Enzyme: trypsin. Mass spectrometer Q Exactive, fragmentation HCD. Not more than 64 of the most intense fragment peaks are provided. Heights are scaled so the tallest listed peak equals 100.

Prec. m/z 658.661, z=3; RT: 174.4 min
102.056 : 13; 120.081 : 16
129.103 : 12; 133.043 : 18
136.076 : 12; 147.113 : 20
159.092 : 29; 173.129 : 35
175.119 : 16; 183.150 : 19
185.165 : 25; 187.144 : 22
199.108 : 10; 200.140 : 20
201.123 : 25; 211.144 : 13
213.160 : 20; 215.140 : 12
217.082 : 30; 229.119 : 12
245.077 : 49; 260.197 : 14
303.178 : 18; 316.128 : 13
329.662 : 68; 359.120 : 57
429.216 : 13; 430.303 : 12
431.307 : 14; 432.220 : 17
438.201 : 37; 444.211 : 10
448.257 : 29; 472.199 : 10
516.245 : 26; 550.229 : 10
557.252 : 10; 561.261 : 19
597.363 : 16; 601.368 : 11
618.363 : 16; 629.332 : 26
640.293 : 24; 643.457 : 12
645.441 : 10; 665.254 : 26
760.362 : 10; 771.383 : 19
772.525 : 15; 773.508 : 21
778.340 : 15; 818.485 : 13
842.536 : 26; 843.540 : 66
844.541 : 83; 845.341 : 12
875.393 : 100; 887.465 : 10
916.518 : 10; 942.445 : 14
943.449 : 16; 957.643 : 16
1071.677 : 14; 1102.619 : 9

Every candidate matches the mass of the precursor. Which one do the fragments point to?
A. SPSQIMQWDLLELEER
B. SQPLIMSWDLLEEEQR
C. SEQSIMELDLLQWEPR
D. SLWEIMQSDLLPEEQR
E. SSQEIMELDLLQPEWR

D, that is, SLWEIMQSDLLPEEQR. Matched b and y ions: 1 for A, 5 for B, 2 for C, 9 for D and 1 for E.

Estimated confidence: very strong
Identified fragments:
  102.06 immonium E
  159.09 immonium W
  173.13 a2
  175.12 y1
  201.12 b2
  303.18 y2
  329.66 y5^2
  429.22 internal-LWE
  432.22 y3
  444.21 internal-QSDL
  516.25 b4
  561.26 y4
  629.33 b5
  760.36 b6